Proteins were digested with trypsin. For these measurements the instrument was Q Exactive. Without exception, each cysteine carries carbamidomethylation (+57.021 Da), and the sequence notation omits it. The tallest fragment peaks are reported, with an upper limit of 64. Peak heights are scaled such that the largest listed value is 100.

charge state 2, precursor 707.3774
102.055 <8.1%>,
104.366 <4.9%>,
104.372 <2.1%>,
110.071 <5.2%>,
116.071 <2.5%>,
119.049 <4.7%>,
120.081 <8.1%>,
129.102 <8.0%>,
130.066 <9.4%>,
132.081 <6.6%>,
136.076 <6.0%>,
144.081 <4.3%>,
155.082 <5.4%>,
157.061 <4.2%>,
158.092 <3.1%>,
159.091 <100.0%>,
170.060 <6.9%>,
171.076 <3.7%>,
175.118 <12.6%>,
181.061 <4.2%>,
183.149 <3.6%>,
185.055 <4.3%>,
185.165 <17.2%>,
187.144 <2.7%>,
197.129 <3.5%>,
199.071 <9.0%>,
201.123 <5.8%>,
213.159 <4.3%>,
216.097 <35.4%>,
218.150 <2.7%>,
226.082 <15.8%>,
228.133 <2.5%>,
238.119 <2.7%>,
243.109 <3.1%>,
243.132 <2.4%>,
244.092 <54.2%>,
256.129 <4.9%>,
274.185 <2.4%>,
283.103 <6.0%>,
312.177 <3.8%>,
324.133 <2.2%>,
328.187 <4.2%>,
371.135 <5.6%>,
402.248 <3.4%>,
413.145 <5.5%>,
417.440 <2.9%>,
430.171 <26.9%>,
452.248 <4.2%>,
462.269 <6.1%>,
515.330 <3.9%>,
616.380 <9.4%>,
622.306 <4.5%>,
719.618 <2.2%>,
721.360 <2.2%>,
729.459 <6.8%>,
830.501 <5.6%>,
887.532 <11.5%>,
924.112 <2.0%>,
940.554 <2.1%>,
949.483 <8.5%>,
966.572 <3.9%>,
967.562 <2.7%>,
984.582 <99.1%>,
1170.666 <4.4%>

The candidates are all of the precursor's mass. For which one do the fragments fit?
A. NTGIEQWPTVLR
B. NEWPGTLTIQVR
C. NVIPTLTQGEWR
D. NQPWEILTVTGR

The answer is NEWPGTLTIQVR, option B.

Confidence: 99%
Fragment annotation: 175.118 y1, 274.185 y2, 402.248 y3, 515.330 y4, 616.380 y5, 729.459 y6, 830.501 y7, 887.532 y8, 984.582 y9, 1170.666 y10, 244.092 b2, 430.171 b3, 158.092 y1-NH3, 966.572 y9-H2O, 967.562 y9-NH3, 226.082 b2-H2O, 413.145 b3-NH3, 216.097 a2, 155.082 int. PG, 228.133 int. QV, 238.119 int. PGT-H2O, 256.129 int. PGT, 102.055 imm. E, 159.091 imm. W